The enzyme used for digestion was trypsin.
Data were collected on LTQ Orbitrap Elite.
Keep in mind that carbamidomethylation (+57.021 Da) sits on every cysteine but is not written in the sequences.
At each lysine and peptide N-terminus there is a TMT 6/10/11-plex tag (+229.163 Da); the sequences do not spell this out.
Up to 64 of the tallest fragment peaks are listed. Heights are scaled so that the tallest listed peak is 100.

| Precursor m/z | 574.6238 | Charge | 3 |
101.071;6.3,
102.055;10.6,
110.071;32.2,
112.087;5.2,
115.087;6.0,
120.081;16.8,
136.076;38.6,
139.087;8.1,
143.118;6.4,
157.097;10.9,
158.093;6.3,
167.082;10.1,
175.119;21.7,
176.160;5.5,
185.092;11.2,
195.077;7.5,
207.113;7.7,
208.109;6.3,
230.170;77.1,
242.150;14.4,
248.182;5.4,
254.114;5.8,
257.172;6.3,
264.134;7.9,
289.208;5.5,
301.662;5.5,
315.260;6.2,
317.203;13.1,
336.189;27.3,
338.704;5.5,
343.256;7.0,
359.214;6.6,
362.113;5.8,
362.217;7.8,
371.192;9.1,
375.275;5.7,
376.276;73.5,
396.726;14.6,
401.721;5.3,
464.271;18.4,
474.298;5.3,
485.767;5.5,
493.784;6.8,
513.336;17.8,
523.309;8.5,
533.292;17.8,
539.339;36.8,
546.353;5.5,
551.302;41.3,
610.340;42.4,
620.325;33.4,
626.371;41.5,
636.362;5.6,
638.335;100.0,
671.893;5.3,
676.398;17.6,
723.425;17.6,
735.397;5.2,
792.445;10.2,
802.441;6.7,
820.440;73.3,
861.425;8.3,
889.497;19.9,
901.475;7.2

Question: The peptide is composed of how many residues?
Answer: The peptide is 11 residues long.

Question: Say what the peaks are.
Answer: 376.276 [y(1) +K], 539.339 [y(2) +Y], 626.371 [y(3) +S], 723.425 [y(4) +P], 362.217 [y(4)²⁺], 317.203 [b(1) +S], 464.271 [b(2) +F], 551.302 [b(3) +S], 638.335 [b(4) +S], 792.445 [y(5)-H3PO4], 396.726 [y(5)-H3PO4²⁺], 889.497 [y(6)-H3PO4], 493.784 [y(7)-H3PO4²⁺], 533.292 [b(3)-H2O], 620.325 [b(4)-H2O], 289.208 [a(1)], 523.309 [a(3)], 610.340 [a(4)], 157.097 [internal-SP-CO], 167.082 [internal-SP-H2O], 185.092 [internal-SP], 362.113 [internal-PPS[Phospho]], 120.081 [imm(F)], 136.076 [imm(Y)], 230.170 [cleaved tag]

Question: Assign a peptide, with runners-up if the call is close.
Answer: SFSSPPS[Phospho]PSYK (prob. 99%)